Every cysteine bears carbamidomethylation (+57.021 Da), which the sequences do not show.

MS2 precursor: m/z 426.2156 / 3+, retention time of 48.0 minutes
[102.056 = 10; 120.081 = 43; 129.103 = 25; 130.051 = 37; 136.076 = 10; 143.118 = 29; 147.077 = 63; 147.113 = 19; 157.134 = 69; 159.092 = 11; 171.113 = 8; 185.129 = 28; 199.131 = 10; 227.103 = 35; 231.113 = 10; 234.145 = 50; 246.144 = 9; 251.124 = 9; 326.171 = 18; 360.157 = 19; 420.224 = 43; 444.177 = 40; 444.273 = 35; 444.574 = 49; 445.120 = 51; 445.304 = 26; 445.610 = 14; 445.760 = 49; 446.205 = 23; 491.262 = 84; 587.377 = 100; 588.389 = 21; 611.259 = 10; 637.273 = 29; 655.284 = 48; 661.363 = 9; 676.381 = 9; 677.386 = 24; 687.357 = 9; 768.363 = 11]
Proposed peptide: EFHTTGLAWSK
Certainty: very high
Calculated mass: 1275.6248 Da | Error: +0.1 ppm | Matched intensity: 30% | Bond coverage: 5 of 10 | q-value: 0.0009 | Observed mass: 1275.625 Da | Stretches of unproven order: E1-T5, G6-L7
Assigned peaks:
y1: 147.113
y2: 234.145
y3: 420.224
y4: 491.262
y6: 661.363
y1-H2O: 129.103
b6-H2O: 655.284
b7-H2O: 768.363
a1: 102.056
immonium F: 120.081
immonium W: 159.092

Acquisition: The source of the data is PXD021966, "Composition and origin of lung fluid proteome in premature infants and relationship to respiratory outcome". The sample was sourced from Homo sapiens. Sample details: material: tracheal aspirate; clinical group: intubated premature infant with lung injury. Proteolysis: trypsin. The instrument in this experiment was Q Exactive; ions were fragmented by HCD.